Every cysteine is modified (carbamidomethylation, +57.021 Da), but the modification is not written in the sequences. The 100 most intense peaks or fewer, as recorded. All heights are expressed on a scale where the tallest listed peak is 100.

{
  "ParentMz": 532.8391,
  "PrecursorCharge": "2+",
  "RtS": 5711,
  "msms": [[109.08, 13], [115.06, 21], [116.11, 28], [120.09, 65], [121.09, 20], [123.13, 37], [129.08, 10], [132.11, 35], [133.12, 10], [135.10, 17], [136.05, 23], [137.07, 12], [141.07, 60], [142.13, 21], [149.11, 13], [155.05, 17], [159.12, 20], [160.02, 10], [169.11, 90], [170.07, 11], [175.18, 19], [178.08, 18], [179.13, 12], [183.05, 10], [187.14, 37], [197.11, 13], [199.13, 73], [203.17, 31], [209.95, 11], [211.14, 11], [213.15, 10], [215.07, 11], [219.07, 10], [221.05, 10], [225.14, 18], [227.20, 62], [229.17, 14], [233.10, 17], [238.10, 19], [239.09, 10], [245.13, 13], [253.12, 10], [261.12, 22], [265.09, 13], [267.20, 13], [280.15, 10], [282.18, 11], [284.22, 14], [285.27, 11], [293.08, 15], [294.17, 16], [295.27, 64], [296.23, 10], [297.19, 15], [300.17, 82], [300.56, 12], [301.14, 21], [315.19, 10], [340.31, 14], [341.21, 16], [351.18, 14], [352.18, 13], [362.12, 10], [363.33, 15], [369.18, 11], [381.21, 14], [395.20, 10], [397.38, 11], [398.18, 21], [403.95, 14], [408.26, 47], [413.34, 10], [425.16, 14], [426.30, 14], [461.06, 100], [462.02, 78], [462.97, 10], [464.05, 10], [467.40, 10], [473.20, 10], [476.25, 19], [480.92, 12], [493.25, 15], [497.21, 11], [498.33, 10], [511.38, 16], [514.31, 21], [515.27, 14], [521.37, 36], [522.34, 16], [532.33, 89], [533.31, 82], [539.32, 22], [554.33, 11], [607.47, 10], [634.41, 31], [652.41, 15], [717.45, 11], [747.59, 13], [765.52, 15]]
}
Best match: ILLGPGTLPAL (very high, 99%)
Modified residues: none
Chemical formula: C51H89N11O13
Monoisotopic mass: 1063.6641 Da
Precursor mass error: -0.5 ppm
Backbone bonds with an ion: 8 of 10
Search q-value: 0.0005
Precursor neutral mass: 1063.664 Da
Cleavage: one end was not made by the enzyme
Residues the ladder does not order: P5-G6
Ion assignments: 300.17 -> y3 | 199.13 -> a2 | 227.20 -> b2 | 132.11 -> y1 | 203.17 -> y2 | 634.41 -> b7-H2O | 514.31 -> y5 | 765.52 -> b8 | 652.41 -> b7 | 340.31 -> b3 | 282.18 -> y3-H2O | 397.38 -> b4 | 413.34 -> y4

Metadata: Protease used: trypsin. Tandem mass spectra were obtained by HCD. Fragment masses are of low resolution, good to about 0.5 m/z.